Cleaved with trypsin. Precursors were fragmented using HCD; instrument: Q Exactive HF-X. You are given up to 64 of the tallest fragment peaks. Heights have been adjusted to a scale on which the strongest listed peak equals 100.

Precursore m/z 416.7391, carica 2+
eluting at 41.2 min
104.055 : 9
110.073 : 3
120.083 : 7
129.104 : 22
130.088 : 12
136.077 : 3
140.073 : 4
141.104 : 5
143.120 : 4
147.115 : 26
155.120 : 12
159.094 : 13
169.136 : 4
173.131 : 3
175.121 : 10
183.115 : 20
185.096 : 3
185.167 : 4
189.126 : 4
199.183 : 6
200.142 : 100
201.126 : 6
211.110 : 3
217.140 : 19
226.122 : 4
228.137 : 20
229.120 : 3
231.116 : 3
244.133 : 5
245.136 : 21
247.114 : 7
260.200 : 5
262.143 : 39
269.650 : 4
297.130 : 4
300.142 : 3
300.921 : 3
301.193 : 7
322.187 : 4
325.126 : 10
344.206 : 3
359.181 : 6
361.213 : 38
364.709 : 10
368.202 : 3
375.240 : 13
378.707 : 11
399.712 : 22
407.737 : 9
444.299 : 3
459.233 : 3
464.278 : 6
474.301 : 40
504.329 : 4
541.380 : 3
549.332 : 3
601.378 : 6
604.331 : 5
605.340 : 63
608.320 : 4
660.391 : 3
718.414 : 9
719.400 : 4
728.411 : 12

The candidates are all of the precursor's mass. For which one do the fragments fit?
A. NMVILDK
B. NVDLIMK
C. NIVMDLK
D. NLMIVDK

The answer is NLMIVDK, option D. Matches (b and y ions) = 3 for A, 3 for B, 5 for C and 7 for D.

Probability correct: 99%
Peak assignments:
mz,ion
104.055,imm M
129.104,y1-H2O+
130.088,y1-NH3+
147.115,y1+
200.142,a2+
211.110,b2-NH3+
217.140,int LM-CO
228.137,b2+
244.133,y2-H2O+
245.136,int LM
262.143,y2+
344.206,int MIV
359.181,b3+
361.213,y3+
407.737,parent-H2O++
459.233,int MIVD
474.301,y4+
605.340,y5+